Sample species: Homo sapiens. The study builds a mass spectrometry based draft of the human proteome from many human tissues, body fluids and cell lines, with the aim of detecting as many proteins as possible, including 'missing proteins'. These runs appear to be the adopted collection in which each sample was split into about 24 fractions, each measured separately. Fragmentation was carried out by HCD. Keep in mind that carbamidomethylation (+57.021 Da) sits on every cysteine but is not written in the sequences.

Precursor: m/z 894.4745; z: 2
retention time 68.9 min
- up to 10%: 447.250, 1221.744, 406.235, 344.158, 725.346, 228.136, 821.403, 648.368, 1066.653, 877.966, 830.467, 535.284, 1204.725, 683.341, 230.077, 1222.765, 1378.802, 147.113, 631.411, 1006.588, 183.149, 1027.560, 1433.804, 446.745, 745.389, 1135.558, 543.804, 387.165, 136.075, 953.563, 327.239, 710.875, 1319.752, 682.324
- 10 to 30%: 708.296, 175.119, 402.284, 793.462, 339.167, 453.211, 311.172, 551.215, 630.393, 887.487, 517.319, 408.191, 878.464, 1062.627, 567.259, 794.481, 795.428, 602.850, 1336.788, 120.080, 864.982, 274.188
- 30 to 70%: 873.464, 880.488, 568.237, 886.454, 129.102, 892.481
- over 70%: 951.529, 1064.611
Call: (pyro)-QNLNDRLASYLDKVR
Confidence: 0.99
PTMs: cyclisation to pyroglutamate on the N-terminus
Elemental formula: C77H126N24O25
Theoretical neutral mass: 1786.9326 Da
Matched intensity: 46%
Bonds covered: 11 of 14
Precursor neutral mass: 1786.934 Da
Order not shown by the fragments: Q1-L3, L11-D12
Annotated peaks:
  136.075 imm. Y
  175.119 y1
  228.136 int NL
  230.077 int ND
  274.188 y2
  311.172 a3
  339.167 b3
  402.284 y3
  453.211 b4
  551.215 b5-NH3
  568.237 b5
  630.393 y5
  793.462 y6
  880.488 y7
  951.529 y8
  1064.611 y9